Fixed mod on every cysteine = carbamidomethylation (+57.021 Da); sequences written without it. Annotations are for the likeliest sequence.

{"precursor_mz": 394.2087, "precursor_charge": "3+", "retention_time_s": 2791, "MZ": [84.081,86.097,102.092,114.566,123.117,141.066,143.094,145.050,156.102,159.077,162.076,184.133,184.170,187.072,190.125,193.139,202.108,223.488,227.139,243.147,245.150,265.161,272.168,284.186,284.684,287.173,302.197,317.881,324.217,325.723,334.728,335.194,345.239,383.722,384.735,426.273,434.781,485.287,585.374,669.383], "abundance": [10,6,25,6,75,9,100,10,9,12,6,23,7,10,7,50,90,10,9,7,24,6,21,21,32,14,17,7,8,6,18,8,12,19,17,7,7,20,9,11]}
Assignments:
mz,ion
669.383,y5
335.194,y5^2+
383.722,y6^2+ +P
187.072,b2 +GE
159.077,a2
86.097,immonium L/I
Sequence: GEEVPPIFHR 90%
PTMs: none
Elemental formula: C54H81N15O15
Precursor mass error: +0.5 ppm
Bond coverage: 3 of 9
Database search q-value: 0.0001
Taxon: Ectocarpus siliculosus
Precursor neutral mass: 1179.604 Da
Order not shown by the fragments: G1-E2, E3-V4, P6-R10

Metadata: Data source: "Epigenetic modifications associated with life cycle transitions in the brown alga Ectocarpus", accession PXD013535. Species: Ectocarpus siliculosus. The enzyme used for digestion was trypsin. The peptide ions were fragmented by HCD; the mass spectrometer was Q Exactive HF-X.